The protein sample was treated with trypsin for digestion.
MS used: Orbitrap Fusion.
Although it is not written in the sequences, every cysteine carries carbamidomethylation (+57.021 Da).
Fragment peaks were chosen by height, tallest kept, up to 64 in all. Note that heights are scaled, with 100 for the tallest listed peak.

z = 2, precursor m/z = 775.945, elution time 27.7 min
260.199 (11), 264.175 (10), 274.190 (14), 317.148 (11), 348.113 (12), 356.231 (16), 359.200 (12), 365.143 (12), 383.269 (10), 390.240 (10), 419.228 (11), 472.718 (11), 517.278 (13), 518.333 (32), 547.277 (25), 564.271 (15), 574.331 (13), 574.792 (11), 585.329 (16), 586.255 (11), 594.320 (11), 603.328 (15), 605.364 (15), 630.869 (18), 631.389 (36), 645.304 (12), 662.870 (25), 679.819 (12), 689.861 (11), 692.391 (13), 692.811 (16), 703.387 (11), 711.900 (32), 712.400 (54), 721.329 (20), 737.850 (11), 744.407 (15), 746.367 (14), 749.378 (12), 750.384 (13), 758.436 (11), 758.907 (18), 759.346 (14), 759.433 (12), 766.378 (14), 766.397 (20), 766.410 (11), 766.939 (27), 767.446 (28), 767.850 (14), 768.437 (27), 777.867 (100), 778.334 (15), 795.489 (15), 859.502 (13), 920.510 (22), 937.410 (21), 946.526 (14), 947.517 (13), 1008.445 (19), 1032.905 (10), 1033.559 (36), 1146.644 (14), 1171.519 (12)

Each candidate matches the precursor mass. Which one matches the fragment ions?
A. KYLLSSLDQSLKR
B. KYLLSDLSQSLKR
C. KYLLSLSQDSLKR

A fits best. b and y ions matched to peaks: 11 for A, 9 for B and 7 for C.

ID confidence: 0.99
Peaks accounted for:
264.175,a2
390.240,YLL internal
517.278,y9++
518.333,b4
605.364,b5
631.389,y5
692.391,b6
703.387,y12-NH3++
711.900,y12++
712.400,y12++ 13C
766.939,precursor-H2O++
767.446,precursor-NH3++
859.502,y7
920.510,b8
946.526,y8
1033.559,y9
1146.644,y10